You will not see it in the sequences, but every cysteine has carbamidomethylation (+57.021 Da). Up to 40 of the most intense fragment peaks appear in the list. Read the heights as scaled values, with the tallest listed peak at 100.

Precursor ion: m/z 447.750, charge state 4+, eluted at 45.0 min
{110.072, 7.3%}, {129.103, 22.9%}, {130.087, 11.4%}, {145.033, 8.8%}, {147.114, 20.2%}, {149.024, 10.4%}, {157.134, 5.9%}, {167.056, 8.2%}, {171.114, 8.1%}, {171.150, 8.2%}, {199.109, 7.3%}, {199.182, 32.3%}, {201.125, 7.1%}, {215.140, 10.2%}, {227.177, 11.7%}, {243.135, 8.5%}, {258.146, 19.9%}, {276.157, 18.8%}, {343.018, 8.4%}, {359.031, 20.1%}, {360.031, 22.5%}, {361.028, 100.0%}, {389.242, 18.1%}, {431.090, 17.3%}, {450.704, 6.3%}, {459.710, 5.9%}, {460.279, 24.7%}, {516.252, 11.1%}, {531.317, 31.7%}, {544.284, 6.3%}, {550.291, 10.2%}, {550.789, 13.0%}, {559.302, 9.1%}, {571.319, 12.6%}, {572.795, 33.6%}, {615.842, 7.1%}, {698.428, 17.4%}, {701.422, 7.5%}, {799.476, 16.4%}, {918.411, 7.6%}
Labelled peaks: 147.114 is y1 | 276.157 is y2 | 389.242 is y3 | 460.279 is y4 | 531.317 is y5 | 701.422 is y7 | 227.177 is b2 | 544.284 is b9(2+) | 572.795 is b10(2+) | 129.103 is y1-H2O | 130.087 is y1-NH3 | 258.146 is y2-H2O | 199.182 is a2 | 110.072 is imm. H
Candidates, best first: {"LLETHIHN[Deamidated]QGLAAIEK": "65%", "LLETHIHNQ[Deamidated]GLAAIEK": "30%"}
Taxon: Homo sapiens
Observed mass: 1786.971 Da

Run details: The biological material was derived from Homo sapiens. Protease: trypsin. The data were collected using HCD fragmentation.